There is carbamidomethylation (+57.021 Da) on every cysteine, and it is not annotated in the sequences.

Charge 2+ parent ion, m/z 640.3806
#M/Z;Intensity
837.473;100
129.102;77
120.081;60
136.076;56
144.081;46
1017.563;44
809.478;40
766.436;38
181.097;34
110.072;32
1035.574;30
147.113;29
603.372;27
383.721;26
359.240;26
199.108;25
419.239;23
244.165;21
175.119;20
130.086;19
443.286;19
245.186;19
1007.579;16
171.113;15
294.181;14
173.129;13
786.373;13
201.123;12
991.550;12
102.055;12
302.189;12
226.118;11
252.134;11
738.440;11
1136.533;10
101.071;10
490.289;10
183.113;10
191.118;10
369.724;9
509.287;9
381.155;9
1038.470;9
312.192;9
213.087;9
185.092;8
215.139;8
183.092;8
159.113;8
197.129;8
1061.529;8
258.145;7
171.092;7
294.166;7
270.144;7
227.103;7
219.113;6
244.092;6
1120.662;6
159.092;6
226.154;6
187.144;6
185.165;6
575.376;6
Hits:
#1 RHPVLYAPTIL (prob. 0.99)
Formula: C61H98N16O14 | Theoretical neutral mass: 1278.7448 Da | Precursor mass error: +1.4 ppm | Explained intensity: 47% | Precursor neutral mass: 1278.747 Da
Ion assignments: imm. H 110.072, imm. Y 136.076, y2 245.186, int. APT-H2O 252.134, int. APT 270.144, b2 294.166, int. PTI-H2O 294.181, b5²⁺ 302.189, int. PTI 312.192, b6²⁺ 383.721, b7²⁺ 419.239, y4 443.286, b4 490.289, b9-H2O²⁺ 509.287, a5 575.376, b5 603.372, a6 738.440, b6 766.436, a7 809.478, b7 837.473, a9 1007.579, b9-H2O 1017.563, b9 1035.574

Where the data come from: Digest: trypsin. Analysis was carried out on Q Exactive HF-X.